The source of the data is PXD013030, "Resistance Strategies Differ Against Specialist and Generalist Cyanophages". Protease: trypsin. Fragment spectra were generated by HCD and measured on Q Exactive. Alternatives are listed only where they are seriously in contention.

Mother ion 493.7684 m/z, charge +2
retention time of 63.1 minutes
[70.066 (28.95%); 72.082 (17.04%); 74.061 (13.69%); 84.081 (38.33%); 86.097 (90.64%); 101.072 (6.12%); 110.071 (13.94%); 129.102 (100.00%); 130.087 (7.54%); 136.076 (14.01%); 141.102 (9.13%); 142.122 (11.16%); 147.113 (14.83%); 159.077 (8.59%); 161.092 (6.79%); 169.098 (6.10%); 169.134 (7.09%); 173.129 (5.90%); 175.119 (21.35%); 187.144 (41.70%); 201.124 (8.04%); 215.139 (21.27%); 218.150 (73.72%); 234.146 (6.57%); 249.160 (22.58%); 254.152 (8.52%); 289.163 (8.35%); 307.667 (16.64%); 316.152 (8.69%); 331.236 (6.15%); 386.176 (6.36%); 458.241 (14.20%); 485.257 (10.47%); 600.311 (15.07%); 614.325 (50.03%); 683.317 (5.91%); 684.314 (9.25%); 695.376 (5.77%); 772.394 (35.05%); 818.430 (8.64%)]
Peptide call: LTGTPVENR (probable)
Precursor error: +3.0 ppm
Peptide ends: one end was not made by the enzyme
Fragment matches: 86.097 [imm. L/I], 614.325 [y5], 187.144 [a2], 772.394 [y7], 70.066 [imm. P], 175.119 [y1], 215.139 [b2], 72.082 [imm. V], 307.667 [y5²⁺], 74.061 [imm. T], 485.257 [p-NH3²⁺], 159.077 [internal-TG], 254.152 [b3-H2O], 289.163 [y2]